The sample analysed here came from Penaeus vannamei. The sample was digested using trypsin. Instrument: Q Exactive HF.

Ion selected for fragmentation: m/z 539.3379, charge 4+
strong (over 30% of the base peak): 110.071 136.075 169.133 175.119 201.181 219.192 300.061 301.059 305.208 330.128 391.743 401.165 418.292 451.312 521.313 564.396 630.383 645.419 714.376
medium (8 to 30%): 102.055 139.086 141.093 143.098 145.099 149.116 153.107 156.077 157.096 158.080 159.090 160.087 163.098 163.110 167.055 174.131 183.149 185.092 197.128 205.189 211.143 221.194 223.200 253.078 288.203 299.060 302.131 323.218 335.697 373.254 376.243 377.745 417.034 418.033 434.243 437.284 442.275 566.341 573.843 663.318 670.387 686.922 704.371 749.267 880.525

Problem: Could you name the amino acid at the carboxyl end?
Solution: Arginine [R].

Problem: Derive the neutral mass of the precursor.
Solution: The value is 2153.322 Da, the product of (m/z − 1.00728) and 4.

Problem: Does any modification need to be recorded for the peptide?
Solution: Yes. To be listed: an iTRAQ 8-plex tag on the N-terminus and an iTRAQ 8-plex tag on K7.

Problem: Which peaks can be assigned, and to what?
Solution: 175.119 is y1 +R, 373.254 is y3 +VV, 714.376 is y6 +PED, 573.843 is y7 2+ +K(itraq8), 630.383 is y8 2+ +L, 686.922 is y9 2+ +I, 418.292 is b1 +(itraq8)-I, 645.419 is b3 +IN, 391.743 is b4 2+ +H, 102.055 is E immonium, 110.071 is H immonium

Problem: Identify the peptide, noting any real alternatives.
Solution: {"(itraq8)-IINHILK(itraq8)PEDVVR": 0.99}